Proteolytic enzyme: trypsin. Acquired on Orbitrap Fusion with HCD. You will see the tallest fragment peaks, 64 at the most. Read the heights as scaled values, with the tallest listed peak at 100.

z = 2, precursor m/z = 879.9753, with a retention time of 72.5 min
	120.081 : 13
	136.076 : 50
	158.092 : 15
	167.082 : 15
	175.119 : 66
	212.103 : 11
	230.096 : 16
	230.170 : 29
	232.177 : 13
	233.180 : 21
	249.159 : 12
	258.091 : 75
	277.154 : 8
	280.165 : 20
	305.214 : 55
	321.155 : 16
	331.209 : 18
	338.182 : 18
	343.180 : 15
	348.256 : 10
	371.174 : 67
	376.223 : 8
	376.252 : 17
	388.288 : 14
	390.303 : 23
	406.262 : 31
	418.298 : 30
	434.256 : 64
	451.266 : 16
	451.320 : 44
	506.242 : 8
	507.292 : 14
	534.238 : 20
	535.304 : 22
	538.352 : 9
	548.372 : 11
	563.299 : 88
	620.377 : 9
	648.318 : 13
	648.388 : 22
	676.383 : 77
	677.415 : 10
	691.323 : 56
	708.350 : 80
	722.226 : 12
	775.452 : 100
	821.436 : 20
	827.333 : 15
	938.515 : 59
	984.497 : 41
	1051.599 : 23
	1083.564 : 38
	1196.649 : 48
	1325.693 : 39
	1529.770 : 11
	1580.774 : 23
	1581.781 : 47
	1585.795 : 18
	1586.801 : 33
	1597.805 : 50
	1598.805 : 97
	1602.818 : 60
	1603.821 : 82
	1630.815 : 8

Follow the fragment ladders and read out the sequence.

The uncharged mass of the precursor at m/z 879.9753 (2+) is 1757.936 Da.

Reading from the C-terminal end, the y series starts at water plus a proton (19.018):
y1 175.119: +156.101 = R
y2 338.182: +163.063 = Y
y3 451.266: +113.084 = L/I
y5 708.350: +257.084 = perhaps C(+57.02) + P, or E + Q (order unknown)
y6 821.436: +113.086 = L/I
y7 984.497: +163.061 = Y
y8 1083.564: +99.067 = V
y9 1196.649: +113.085 = L/I
y10 1325.693: +129.044 = E
Last y ion to whole peptide (MH+): 433.25 = E with the terminal +304.21

The b ions, taken from the N-terminus, build up from a proton (1.007):
b1 434.256: +433.249 = E with the terminal +304.21
b2 563.299: +129.043 = E
b3 676.383: +113.084 = L/I
b4 775.452: +99.069 = V
b5 938.515: +163.063 = Y
b6 1051.599: +113.084 = L/I

Together the steps give [+304.2071]-EELVYL<257.084>LYR, with each open stretch written as its mass. Leu and Ile weigh the same, so both are written L.

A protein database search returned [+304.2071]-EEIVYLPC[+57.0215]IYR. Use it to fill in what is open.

PC[+57.0215] accounts for the 257.084 gap (calc. 257.083).
Calculated mass 1757.935 Da; observed 1757.936 Da.

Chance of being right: 99%
Explained peaks:
y1	175.119
y2	338.182
y3	451.266
y5	708.350
y6	821.436
y7	984.497
y8	1083.564
y9	1196.649
y10	1325.693
b1	434.256
b2	563.299
b3	676.383
b4	775.452
b5	938.515
b6	1051.599
y1-17	158.092
y2-17	321.155
y5-17	691.323
a1	406.262
a2	535.304
a3	648.388
int(PC[+57.0215]-28)	230.096
int(YL-28)	249.159
int(PC[+57.0215])	258.091
int(YL)	277.154
int(LPC[+57.0215])	371.174
int(IVY)	376.223
int(YLPC[+57.0215])	534.238
Imm-Y	136.076
cleaved tag	305.214